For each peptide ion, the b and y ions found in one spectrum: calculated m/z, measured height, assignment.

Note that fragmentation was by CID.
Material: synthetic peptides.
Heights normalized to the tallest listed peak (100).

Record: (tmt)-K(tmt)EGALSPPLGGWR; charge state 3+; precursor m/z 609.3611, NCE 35
m/z: 175.12, abundance: 5, assignment: y1
m/z: 294.67, abundance: 5, assignment: y5^2+
m/z: 343.19, abundance: 14, assignment: y6^2+
m/z: 358.74, abundance: 40, assignment: b2^2+
m/z: 387.25, abundance: 26, assignment: b3^2+
m/z: 391.72, abundance: 40, assignment: y7^2+
m/z: 422.77, abundance: 65, assignment: b4^2+
m/z: 475.24, abundance: 16, assignment: y4
m/z: 479.31, abundance: 95, assignment: b5^2+
m/z: 522.83, abundance: 100, assignment: b6^2+
m/z: 527.30, abundance: 5, assignment: y10^2+
m/z: 555.81, abundance: 7, assignment: y11^2+
m/z: 571.35, abundance: 33, assignment: b7^2+
m/z: 587.43, abundance: 65, assignment: b1
m/z: 588.33, abundance: 72, assignment: y5
m/z: 619.88, abundance: 5, assignment: b8^2+
m/z: 620.33, abundance: 12, assignment: y12^2+
m/z: 676.42, abundance: 26, assignment: b9^2+
m/z: 685.38, abundance: 51, assignment: y6
m/z: 704.93, abundance: 23, assignment: b10^2+
m/z: 716.47, abundance: 5, assignment: b2
m/z: 733.44, abundance: 51, assignment: b11^2+
m/z: 773.49, abundance: 2, assignment: b3
m/z: 782.43, abundance: 88, assignment: y7
m/z: 826.48, abundance: 91, assignment: b12^2+
m/z: 844.53, abundance: 7, assignment: b4
m/z: 869.46, abundance: 44, assignment: y8
m/z: 957.61, abundance: 12, assignment: b5
m/z: 982.55, abundance: 14, assignment: y9
m/z: 1044.65, abundance: 23, assignment: b6
m/z: 1053.58, abundance: 7, assignment: y10
m/z: 1110.61, abundance: 16, assignment: y11
m/z: 1141.70, abundance: 2, assignment: b7
m/z: 1239.65, abundance: 5, assignment: y12

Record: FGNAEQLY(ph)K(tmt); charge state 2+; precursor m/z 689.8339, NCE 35
m/z: 319.14, abundance: 12, assignment: b3
m/z: 376.28, abundance: 96, assignment: y1
m/z: 390.18, abundance: 12, assignment: b4
m/z: 430.73, abundance: 9, assignment: y4^2+
m/z: 495.25, abundance: 3, assignment: y5^2+
m/z: 519.22, abundance: 25, assignment: b5
m/z: 530.77, abundance: 11, assignment: y6^2+
m/z: 587.79, abundance: 20, assignment: y7^2+
m/z: 616.30, abundance: 25, assignment: y8^2+
m/z: 619.31, abundance: 100, assignment: y2
m/z: 647.28, abundance: 40, assignment: b6
m/z: 732.39, abundance: 82, assignment: y3
m/z: 760.36, abundance: 17, assignment: b7
m/z: 860.45, abundance: 6, assignment: y4
m/z: 989.49, abundance: 20, assignment: y5
m/z: 1003.39, abundance: 30, assignment: b8
m/z: 1060.53, abundance: 14, assignment: y6
m/z: 1174.57, abundance: 2, assignment: y7
m/z: 1231.59, abundance: 2, assignment: y8

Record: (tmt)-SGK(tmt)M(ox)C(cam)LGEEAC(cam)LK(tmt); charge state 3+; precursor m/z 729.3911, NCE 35
m/z: 317.20, abundance: 4, assignment: b1
m/z: 366.24, abundance: 5, assignment: b3^2+
m/z: 376.28, abundance: 43, assignment: y1
m/z: 439.76, abundance: 3, assignment: b4^2+
m/z: 489.36, abundance: 27, assignment: y2
m/z: 519.78, abundance: 6, assignment: b5^2+
m/z: 574.81, abundance: 1, assignment: y8^2+
m/z: 576.32, abundance: 23, assignment: b6^2+
m/z: 604.83, abundance: 7, assignment: b7^2+
m/z: 649.39, abundance: 47, assignment: y3
m/z: 654.83, abundance: 4, assignment: y9^2+
m/z: 669.35, abundance: 100, assignment: b8^2+
m/z: 731.48, abundance: 2, assignment: b3
m/z: 733.87, abundance: 27, assignment: b9^2+
m/z: 769.39, abundance: 36, assignment: b10^2+
m/z: 849.47, abundance: 68, assignment: y5
m/z: 878.52, abundance: 2, assignment: b4
m/z: 905.95, abundance: 12, assignment: b12^2+
m/z: 906.97, abundance: 16, assignment: y11^2+
m/z: 935.49, abundance: 9, assignment: y12^2+
m/z: 978.51, abundance: 24, assignment: y6
m/z: 1035.53, abundance: 32, assignment: y7
m/z: 1148.62, abundance: 8, assignment: y8
m/z: 1151.63, abundance: 1, assignment: b6
m/z: 1308.65, abundance: 3, assignment: y9

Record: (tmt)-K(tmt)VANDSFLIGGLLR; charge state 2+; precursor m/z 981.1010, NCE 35
m/z: 288.20, abundance: 2, assignment: y2
m/z: 401.29, abundance: 2, assignment: y3
m/z: 444.79, abundance: 2, assignment: y8^2+
m/z: 458.31, abundance: 5, assignment: y4
m/z: 488.30, abundance: 2, assignment: y9^2+
m/z: 515.33, abundance: 21, assignment: y5
m/z: 587.43, abundance: 83, assignment: b1
m/z: 602.84, abundance: 8, assignment: y11^2+
m/z: 610.86, abundance: 53, assignment: b7^2+
m/z: 628.41, abundance: 12, assignment: y6
m/z: 667.40, abundance: 72, assignment: b8^2+
m/z: 686.50, abundance: 34, assignment: b2
m/z: 687.89, abundance: 9, assignment: y13^2+
m/z: 723.94, abundance: 41, assignment: b9^2+
m/z: 741.50, abundance: 12, assignment: y7
m/z: 752.45, abundance: 26, assignment: b10^2+
m/z: 757.53, abundance: 22, assignment: b3
m/z: 780.96, abundance: 58, assignment: b11^2+
m/z: 837.50, abundance: 20, assignment: b12^2+
m/z: 871.58, abundance: 35, assignment: b4
m/z: 888.57, abundance: 18, assignment: y8
m/z: 894.05, abundance: 19, assignment: b13^2+
m/z: 975.60, abundance: 27, assignment: y9
m/z: 986.60, abundance: 100, assignment: b5
m/z: 1073.64, abundance: 13, assignment: b6
m/z: 1090.63, abundance: 15, assignment: y10
m/z: 1204.67, abundance: 23, assignment: y11
m/z: 1220.70, abundance: 16, assignment: b7
m/z: 1275.71, abundance: 51, assignment: y12
m/z: 1333.79, abundance: 28, assignment: b8
m/z: 1374.77, abundance: 62, assignment: y13
m/z: 1446.87, abundance: 22, assignment: b9
m/z: 1503.89, abundance: 6, assignment: b10
m/z: 1560.92, abundance: 3, assignment: b11
m/z: 1674.00, abundance: 10, assignment: b12
m/z: 1787.08, abundance: 19, assignment: b13

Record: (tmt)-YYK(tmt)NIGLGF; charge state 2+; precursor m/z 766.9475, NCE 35
m/z: 393.21, abundance: 9, assignment: y4
m/z: 506.30, abundance: 3, assignment: y5
m/z: 514.30, abundance: 32, assignment: b4^2+
m/z: 556.30, abundance: 35, assignment: b2
m/z: 570.84, abundance: 34, assignment: b5^2+
m/z: 599.36, abundance: 100, assignment: b6^2+
m/z: 620.34, abundance: 3, assignment: y6
m/z: 655.90, abundance: 68, assignment: b7^2+
m/z: 684.41, abundance: 99, assignment: b8^2+
m/z: 913.55, abundance: 5, assignment: b3
m/z: 977.60, abundance: 9, assignment: y7
m/z: 1027.60, abundance: 7, assignment: b4
m/z: 1140.66, abundance: 18, assignment: y8
m/z: 1197.70, abundance: 2, assignment: b6

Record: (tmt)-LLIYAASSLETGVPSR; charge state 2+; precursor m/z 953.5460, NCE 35
m/z: 343.25, abundance: 42, assignment: b1
m/z: 359.20, abundance: 19, assignment: y3
m/z: 456.34, abundance: 80, assignment: b2
m/z: 458.27, abundance: 4, assignment: y4
m/z: 515.29, abundance: 13, assignment: y5
m/z: 569.42, abundance: 75, assignment: b3
m/z: 587.81, abundance: 3, assignment: y12^2+
m/z: 616.34, abundance: 34, assignment: y6
m/z: 669.34, abundance: 2, assignment: y13^2+
m/z: 732.49, abundance: 60, assignment: b4
m/z: 745.38, abundance: 16, assignment: y7
m/z: 782.42, abundance: 2, assignment: y15^2+
m/z: 803.52, abundance: 52, assignment: b5
m/z: 858.47, abundance: 11, assignment: y8
m/z: 874.56, abundance: 42, assignment: b6
m/z: 961.59, abundance: 11, assignment: b7
m/z: 1032.53, abundance: 54, assignment: y10
m/z: 1048.62, abundance: 4, assignment: b8
m/z: 1103.57, abundance: 52, assignment: y11
m/z: 1161.71, abundance: 4, assignment: b9
m/z: 1174.61, abundance: 73, assignment: y12
m/z: 1290.75, abundance: 22, assignment: b10
m/z: 1337.67, abundance: 100, assignment: y13
m/z: 1391.80, abundance: 5, assignment: b11
m/z: 1448.82, abundance: 5, assignment: b12
m/z: 1450.75, abundance: 54, assignment: y14
m/z: 1547.89, abundance: 24, assignment: b13
m/z: 1563.84, abundance: 47, assignment: y15
m/z: 1731.97, abundance: 3, assignment: b15

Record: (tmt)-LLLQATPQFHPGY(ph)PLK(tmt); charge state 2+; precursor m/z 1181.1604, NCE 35
m/z: 343.25, abundance: 3, assignment: b1
m/z: 376.28, abundance: 15, assignment: y1
m/z: 456.34, abundance: 19, assignment: b2
m/z: 489.36, abundance: 2, assignment: y2
m/z: 569.42, abundance: 19, assignment: b3
m/z: 586.41, abundance: 35, assignment: y3
m/z: 697.48, abundance: 35, assignment: b4
m/z: 698.35, abundance: 11, assignment: y9^2+
m/z: 738.43, abundance: 1, assignment: b11^2+
m/z: 746.88, abundance: 3, assignment: y10^2+
m/z: 766.94, abundance: 2, assignment: b12^2+
m/z: 768.52, abundance: 44, assignment: b5
m/z: 797.41, abundance: 2, assignment: y11^2+
m/z: 829.44, abundance: 6, assignment: y4
m/z: 832.92, abundance: 2, assignment: y12^2+
m/z: 869.57, abundance: 88, assignment: b6
m/z: 886.46, abundance: 30, assignment: y5
m/z: 888.46, abundance: 13, assignment: b13^2+
m/z: 896.95, abundance: 3, assignment: y13^2+
m/z: 936.98, abundance: 4, assignment: b14^2+
m/z: 953.49, abundance: 8, assignment: y14^2+
m/z: 966.62, abundance: 4, assignment: b7
m/z: 983.52, abundance: 100, assignment: y6
m/z: 993.53, abundance: 9, assignment: b15^2+
m/z: 1010.04, abundance: 7, assignment: y15^2+
m/z: 1094.68, abundance: 22, assignment: b8
m/z: 1120.58, abundance: 14, assignment: y7
m/z: 1241.75, abundance: 24, assignment: b9
m/z: 1267.64, abundance: 11, assignment: y8
m/z: 1378.80, abundance: 85, assignment: b10
m/z: 1395.70, abundance: 21, assignment: y9
m/z: 1475.86, abundance: 3, assignment: b11
m/z: 1492.76, abundance: 62, assignment: y10
m/z: 1532.88, abundance: 3, assignment: b12
m/z: 1593.80, abundance: 12, assignment: y11
m/z: 1664.84, abundance: 9, assignment: y12
m/z: 1775.91, abundance: 24, assignment: b13
m/z: 1872.96, abundance: 1, assignment: b14
m/z: 1905.98, abundance: 5, assignment: y14
m/z: 1986.05, abundance: 8, assignment: b15

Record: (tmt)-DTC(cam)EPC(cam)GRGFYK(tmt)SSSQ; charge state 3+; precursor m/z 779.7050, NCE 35
m/z: 345.20, abundance: 18, assignment: b1
m/z: 446.24, abundance: 6, assignment: b2
m/z: 603.27, abundance: 17, assignment: b8^2+
m/z: 606.28, abundance: 16, assignment: b3
m/z: 631.78, abundance: 2, assignment: b9^2+
m/z: 673.36, abundance: 13, assignment: y10^2+
m/z: 705.31, abundance: 5, assignment: b10^2+
m/z: 735.32, abundance: 100, assignment: b4
m/z: 753.37, abundance: 6, assignment: y11^2+
m/z: 765.43, abundance: 57, assignment: y5
m/z: 786.84, abundance: 2, assignment: b11^2+
m/z: 801.90, abundance: 89, assignment: y12^2+
m/z: 832.37, abundance: 2, assignment: b5
m/z: 866.42, abundance: 7, assignment: y13^2+
m/z: 928.49, abundance: 13, assignment: y6
m/z: 946.44, abundance: 12, assignment: y14^2+
m/z: 965.47, abundance: 2, assignment: b12^2+
m/z: 992.40, abundance: 7, assignment: b6
m/z: 996.96, abundance: 68, assignment: y15^2+
m/z: 1008.99, abundance: 4, assignment: b13^2+
m/z: 1049.42, abundance: 5, assignment: b7
m/z: 1052.50, abundance: 2, assignment: b14^2+
m/z: 1075.56, abundance: 8, assignment: y7
m/z: 1096.02, abundance: 2, assignment: b15^2+
m/z: 1132.58, abundance: 20, assignment: y8
m/z: 1205.52, abundance: 1, assignment: b8
m/z: 1572.68, abundance: 1, assignment: b11
m/z: 1602.79, abundance: 1, assignment: y12